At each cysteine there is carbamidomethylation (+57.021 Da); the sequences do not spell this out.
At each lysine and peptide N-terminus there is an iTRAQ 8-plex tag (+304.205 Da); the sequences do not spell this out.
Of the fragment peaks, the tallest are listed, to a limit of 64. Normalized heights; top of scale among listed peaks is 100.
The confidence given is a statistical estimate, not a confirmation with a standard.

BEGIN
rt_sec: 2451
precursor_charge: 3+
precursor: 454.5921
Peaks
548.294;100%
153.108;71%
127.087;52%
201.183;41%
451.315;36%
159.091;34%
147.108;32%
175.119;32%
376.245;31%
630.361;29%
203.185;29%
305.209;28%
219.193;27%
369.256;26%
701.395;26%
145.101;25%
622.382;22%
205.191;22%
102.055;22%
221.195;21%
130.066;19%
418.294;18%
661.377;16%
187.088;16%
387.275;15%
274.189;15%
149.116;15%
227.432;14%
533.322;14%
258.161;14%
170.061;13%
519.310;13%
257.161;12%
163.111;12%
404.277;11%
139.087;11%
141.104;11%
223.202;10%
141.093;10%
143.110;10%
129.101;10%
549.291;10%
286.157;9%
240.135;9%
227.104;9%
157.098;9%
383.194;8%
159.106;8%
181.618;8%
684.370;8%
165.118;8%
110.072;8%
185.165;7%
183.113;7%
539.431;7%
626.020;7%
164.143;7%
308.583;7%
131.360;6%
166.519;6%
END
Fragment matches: 175.119 = y1; 274.189 = y2; 387.275 = y3; 630.361 = y5; 701.395 = y6; 376.245 = b1; 548.294 = b3; 661.377 = b4; 257.161 = y2-NH3; 684.370 = y6-NH3; 102.055 = immonium E
Candidate: AGDLANELVR (prob. 99%)
PTMs: only the fixed ones
Calculated monoisotopic mass: 1360.7617 Da
Explained intensity: 27%
Bond coverage: 7 of 9
Observed mass: 1360.754 Da
Residues whose order the peaks leave open: G2-D3, N6-E7

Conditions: Biological source: Capra hircus. The sample: strain: Anhui white goat; material: ovary; itraq mix: prepubertal and pubertal ovaries. Proteolysis was carried out with trypsin. Instrument of acquisition: Q Exactive HF.